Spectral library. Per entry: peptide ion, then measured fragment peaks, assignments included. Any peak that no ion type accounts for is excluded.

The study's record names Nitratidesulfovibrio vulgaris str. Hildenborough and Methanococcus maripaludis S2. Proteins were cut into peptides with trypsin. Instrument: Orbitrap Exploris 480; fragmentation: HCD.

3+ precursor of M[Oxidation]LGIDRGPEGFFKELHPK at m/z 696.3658
102.055  8 = imm E
110.071  9 = imm H
120.081  24 = imm F
129.102  40 = y1-H2O
147.113  9 = y1
197.129  5 = b2-CH4SO
226.156  17 = y2-H2O
233.132  57 = a2
244.166  67 = y2
261.126  18 = b2
318.151  6 = b3
380.194  5 = b7++
381.227  8 = y3
449.761  9 = y7++
494.311  8 = y4
508.286  6 = int(KELH)
521.753  7 = b10++
551.805  12 = y9++
623.349  13 = y5
675.033  40 = p-CH4SO+++
690.364  11 = p-H2O+++
751.451  14 = y6
762.425  10 = y13-H2O++
771.413  10 = y13++
828.931  14 = y14++
853.946  11 = b15++
876.463  15 = y15-H2O++
885.470  9 = y15++
904.977  8 = y16-H2O++
913.983  100 = y16++
922.466  45 = b16++
970.529  17 = y17++
985.485  6 = b9
1042.504  7 = b10
1102.600  7 = y9
1189.582  11 = b11
Match confidence: very strong, 99%

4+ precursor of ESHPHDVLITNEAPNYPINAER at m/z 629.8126
102.055  10 = a1
110.072  5 = imm H
136.076  42 = imm Y
175.120  7 = y1
184.108  7 = int(PN-CO)
187.146  3 = int(IT-CO)
212.104  34 = int(PN)
215.142  4 = int(IT)
216.098  10 = int(TN)
244.094  7 = int(NE)
297.122  3 = int(NEA-H2O)
315.130  5 = int(NEA)
336.133  3 = b3-H2O
345.141  9 = int(TNE)
350.194  23 = y6++
354.145  3 = b3
392.678  3 = b7-H2O++
401.677  8 = b7++
416.179  5 = int(TNEA)
431.724  7 = y7++
449.217  5 = b8-H2O++
458.222  17 = b8++
472.221  3 = y4-NH3
489.243  22 = y4
514.762  9 = b9++
528.761  5 = y9-NH3++
537.273  21 = y9++
556.281  17 = b10-H2O++
565.287  9 = b10++
602.327  17 = y5
613.301  17 = b11-H2O++
622.309  11 = b11++
675.382  3 = int(PHDVLI)
677.828  10 = b12-H2O++
686.830  27 = b12++
699.380  100 = y6
703.275  5 = b6
722.350  11 = b13++
802.351  13 = b7
862.443  20 = y7
897.423  8 = b8-H2O
915.435  25 = b8
976.488  14 = y8
1010.503  6 = b9-H2O
1028.519  21 = b9
1056.508  6 = y9-NH3
1073.540  29 = y9
1111.554  6 = b10-H2O
1129.571  5 = b10
1443.690  7 = b13
Match confidence: very strong, 99%